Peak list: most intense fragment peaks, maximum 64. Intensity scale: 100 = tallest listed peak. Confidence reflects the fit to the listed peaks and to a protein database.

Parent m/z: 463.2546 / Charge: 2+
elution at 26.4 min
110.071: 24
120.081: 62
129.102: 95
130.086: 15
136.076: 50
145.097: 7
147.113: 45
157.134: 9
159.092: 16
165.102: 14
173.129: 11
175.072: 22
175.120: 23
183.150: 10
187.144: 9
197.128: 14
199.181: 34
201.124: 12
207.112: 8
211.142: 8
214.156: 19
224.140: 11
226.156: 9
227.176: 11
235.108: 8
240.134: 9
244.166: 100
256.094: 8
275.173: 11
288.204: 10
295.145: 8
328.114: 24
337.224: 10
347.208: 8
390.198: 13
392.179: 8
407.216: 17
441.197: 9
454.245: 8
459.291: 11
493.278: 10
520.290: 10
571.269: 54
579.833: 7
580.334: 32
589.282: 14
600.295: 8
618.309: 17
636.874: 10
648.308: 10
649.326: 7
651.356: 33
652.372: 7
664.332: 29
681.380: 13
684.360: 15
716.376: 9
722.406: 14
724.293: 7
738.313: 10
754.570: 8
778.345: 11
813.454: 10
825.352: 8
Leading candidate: QLLPDDPK
Reliability: secure, 99%
Precursor mass error: +3.2 ppm; Intensity explained: 38%; Bond coverage: 4 of 7; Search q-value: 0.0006; Residues whose order the peaks leave open: Q1-L2, P4-D6
Ion assignments: y(1) +K = 147.113, y(2) +P = 244.166, y(5) +PDD = 571.269, y(6) +L = 684.360, y(1)-H2O = 129.102, y(1)-NH3 = 130.086, y(2)-H2O = 226.156, b(2)-H2O = 224.140, b(3)-H2O = 337.224, b(6)-H2O = 664.332, a(2) = 214.156, p-H2O++ = 454.245, internal-PDD = 328.114, internal-LPDD = 441.197

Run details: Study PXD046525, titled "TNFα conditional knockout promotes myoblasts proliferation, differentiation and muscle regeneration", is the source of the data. Organism: Mus musculus. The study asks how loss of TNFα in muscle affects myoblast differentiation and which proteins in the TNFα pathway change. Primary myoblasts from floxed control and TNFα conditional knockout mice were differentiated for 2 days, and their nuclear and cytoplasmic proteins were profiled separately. Recorded for this sample: material: primary myoblasts; genotype: floxed control (Tnf flox); time: 2 days differentiation; extract: cytoplasmic protein fraction. Enzymatic digestion was performed using trypsin. Precursors were fragmented using HCD; instrument: Orbitrap Exploris 480.